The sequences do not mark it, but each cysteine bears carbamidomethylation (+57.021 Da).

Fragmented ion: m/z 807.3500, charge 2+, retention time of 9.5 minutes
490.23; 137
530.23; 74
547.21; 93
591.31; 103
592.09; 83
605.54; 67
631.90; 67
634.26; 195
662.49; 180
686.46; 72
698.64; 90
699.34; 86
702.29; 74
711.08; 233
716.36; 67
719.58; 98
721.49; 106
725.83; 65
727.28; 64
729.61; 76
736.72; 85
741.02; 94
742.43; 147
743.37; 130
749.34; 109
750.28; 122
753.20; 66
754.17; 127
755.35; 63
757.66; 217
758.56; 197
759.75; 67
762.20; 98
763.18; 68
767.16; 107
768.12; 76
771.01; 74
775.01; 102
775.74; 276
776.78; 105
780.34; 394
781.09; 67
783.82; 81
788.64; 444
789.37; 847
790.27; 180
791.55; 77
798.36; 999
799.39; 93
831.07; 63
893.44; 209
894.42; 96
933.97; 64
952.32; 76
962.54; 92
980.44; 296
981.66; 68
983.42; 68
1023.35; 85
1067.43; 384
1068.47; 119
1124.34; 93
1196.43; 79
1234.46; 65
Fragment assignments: y4 490.23, b5-NH3 530.23, b5 547.21, y5 591.31, b6 634.26, y6 662.49, y14 2+ 699.34, y7 749.34, a8 780.34, y8-NH3 789.37, precursor-H2O 2+ 798.36, y9 893.44, y9 M+1 894.42, b10 952.32, y10 980.44, b11 1023.35, y11 1067.43, y11 M+1 1068.47, b12 1124.34, y12 1196.43, b13-H2O 1234.46
Peptide call: DTSNESSSGSATQNTK
Confidence in the match: almost certain, 99%
Mods: none | Chemical formula: C60H100N20O32 | Precursor mass error: +2.6 ppm | Explained intensity: 50% | Bonds covered: 9 of 15 | Measured neutral mass: 1612.685 Da | Stretches of unproven order: D1-T2, S3-N4, S8-G9, Q13-K16

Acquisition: Conditions of this sample: run type: standard; material: synthetic tryptic peptide pool. The spectra come from Orbitrap Fusion ETD, and fragmentation was by CID. Fragment tolerance: 0.5 m/z. Origin: chemical peptide synthesis.